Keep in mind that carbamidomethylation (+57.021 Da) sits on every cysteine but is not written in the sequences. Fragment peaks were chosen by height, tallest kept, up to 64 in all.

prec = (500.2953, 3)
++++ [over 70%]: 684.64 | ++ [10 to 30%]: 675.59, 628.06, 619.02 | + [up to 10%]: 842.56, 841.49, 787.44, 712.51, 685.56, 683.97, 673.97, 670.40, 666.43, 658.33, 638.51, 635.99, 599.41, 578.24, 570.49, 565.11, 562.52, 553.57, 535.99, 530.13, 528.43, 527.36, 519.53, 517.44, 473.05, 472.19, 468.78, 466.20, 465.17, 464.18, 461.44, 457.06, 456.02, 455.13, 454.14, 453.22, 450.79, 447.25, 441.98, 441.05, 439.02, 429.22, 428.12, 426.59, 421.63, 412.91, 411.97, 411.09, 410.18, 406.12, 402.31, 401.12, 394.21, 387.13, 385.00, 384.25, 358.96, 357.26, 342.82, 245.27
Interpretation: DLKELLEKTPSLI (99%)
Modifications: none
Calculated mass: 1497.8654 Da
Error: -0.9 ppm
Intensity explained: 63%
Bonds covered: 7 of 12
From protein: Serine/threonine-protein phosphatase T (ppt1, O43049)
Organism: Schizosaccharomyces pombe
Annotated peaks: 245.27 -> y(2) | 787.44 -> y(7) | 450.79 -> y(8) 2+ | 635.99 -> y(11) 2+ | 357.26 -> b(3) | 599.41 -> b(5) | 712.51 -> b(6) | 841.49 -> b(7) | 628.06 -> b(11) 2+ | 684.64 -> b(12) 2+ | 619.02 -> b(11)-H2O 2+ | 675.59 -> b(12)-H2O 2+ | 842.56 -> b(7) M+1

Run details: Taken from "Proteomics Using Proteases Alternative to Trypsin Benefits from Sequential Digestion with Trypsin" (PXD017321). The sample comes from Schizosaccharomyces pombe OY26. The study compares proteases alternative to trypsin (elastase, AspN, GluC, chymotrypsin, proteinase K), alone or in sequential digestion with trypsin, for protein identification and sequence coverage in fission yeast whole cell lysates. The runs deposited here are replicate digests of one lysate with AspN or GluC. Recorded for this sample: strain: oy26; material: whole cell lysate; extract: in-gel digest with AspN. Proteins were subjected to digestion with Asp-N. Instrument: LTQ Orbitrap Elite; fragmentation: CID. Expect fragment mass errors of up to 0.5 m/z.